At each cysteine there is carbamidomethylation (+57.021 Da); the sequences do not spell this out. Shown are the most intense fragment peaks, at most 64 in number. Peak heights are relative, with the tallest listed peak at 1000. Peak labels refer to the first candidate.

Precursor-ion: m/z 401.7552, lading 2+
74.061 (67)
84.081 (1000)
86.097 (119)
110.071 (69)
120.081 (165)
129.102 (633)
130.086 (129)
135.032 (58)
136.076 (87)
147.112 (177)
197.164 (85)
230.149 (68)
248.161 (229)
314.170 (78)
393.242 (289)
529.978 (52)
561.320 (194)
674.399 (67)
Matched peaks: y1 147.112 | y2 248.161 | y5 561.320 | y6 674.399 | y1-H2O 129.102 | y1-NH3 130.086 | y2-H2O 230.149 | prec-NH3 2+ 393.242 | DVV internal 314.170 | immonium T 74.061 | immonium K-NH3 84.081 | immonium L/I 86.097
Peptide: KLDVVTK, uncertain, 45%; KIEAITK, uncertain, 45%
The fragments do not clearly separate these candidates.

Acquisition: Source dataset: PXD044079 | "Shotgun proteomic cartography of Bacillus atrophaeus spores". Source species: Bacillus atrophaeus ATCC 9372. The enzyme used for digestion was trypsin. Measurements were performed with Q Exactive HF as the instrument.